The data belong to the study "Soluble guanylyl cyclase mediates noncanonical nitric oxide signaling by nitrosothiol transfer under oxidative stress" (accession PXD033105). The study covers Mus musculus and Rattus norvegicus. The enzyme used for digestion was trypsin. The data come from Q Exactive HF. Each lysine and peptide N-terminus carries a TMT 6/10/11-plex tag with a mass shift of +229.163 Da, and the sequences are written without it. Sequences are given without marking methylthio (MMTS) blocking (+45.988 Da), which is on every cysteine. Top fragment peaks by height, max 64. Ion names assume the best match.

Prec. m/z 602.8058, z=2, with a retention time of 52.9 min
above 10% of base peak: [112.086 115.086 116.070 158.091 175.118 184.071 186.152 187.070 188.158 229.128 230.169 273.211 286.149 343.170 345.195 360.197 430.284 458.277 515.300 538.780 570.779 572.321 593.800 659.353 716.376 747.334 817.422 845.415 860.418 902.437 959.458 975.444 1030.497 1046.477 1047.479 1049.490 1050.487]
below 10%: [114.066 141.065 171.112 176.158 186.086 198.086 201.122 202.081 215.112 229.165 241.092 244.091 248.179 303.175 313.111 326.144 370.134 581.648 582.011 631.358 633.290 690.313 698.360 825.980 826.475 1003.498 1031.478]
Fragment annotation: y1 = 175.118; y3 = 303.175; y4 = 360.197; y7 = 633.290; y8 = 690.313; y9 = 747.334; y10 = 860.418; b1 = 345.195; b2 = 458.277; b3 = 515.300; b4 = 572.321; b5 = 659.353; b6 = 716.376; b7 = 845.415; b8 = 902.437; b9 = 959.458; b10 = 1030.497; y1-NH3 = 158.091; y2-NH3 = 229.128; y3-NH3 = 286.149; y4-NH3 = 343.170; b6-H2O = 698.360; a2 = 430.284; a5 = 631.358; a7 = 817.422; precursor-H2O 2+ = 593.800; LG internal = 171.112; GGS-H2O internal = 184.071; GGA internal = 186.086; GE internal = 187.070; GGS internal = 202.081; GEG internal = 244.091; R-NH3 immonium = 112.086; whole tag = 230.169
Candidate: DLGGSGEGGAR - firm, 99%
Calculated monoisotopic mass: 1203.6047 Da; Bonds covered: 10 of 10; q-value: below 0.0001; Residues the ladder does not order: none